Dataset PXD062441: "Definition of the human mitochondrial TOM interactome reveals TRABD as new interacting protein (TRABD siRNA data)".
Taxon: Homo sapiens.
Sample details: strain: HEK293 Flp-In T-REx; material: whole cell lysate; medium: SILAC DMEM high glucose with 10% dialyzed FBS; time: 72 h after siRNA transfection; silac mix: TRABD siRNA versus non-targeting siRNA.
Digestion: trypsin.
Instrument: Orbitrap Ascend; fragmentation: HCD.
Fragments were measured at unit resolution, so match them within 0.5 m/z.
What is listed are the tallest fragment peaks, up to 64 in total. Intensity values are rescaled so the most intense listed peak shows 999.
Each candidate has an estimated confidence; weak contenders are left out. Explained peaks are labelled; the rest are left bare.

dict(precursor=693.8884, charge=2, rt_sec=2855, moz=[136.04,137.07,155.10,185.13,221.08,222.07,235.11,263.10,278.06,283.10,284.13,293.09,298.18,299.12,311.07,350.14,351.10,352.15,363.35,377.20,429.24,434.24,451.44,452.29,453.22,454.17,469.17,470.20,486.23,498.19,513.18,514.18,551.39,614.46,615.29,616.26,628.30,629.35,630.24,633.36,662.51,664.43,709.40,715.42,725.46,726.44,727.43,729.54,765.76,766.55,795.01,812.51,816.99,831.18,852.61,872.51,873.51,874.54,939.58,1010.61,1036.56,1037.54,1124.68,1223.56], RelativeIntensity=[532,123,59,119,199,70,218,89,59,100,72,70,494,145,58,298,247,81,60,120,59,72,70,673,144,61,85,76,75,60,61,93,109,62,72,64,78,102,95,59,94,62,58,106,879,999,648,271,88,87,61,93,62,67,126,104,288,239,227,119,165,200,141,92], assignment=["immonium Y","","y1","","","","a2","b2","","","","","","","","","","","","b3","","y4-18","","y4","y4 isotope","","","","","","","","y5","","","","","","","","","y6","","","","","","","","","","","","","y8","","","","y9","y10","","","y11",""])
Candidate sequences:
1. VYNASSTIVPSLK[Label:13C(6)15N(2)], 99%
Modified residues: a heavy SILAC label on K13; Formula: C56[13C]6H103N13[15N]2O20; Error: -1.7 ppm; Intensity explained: 25%; Backbone bonds with an ion: 8 of 12; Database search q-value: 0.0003; Source protein: Aladin (AAAS, Q9NRG9); Residues: 177-189; Organism: Homo sapiens; Order not fixed by the main ion series: V1-Y2, S6-T7, P10-L12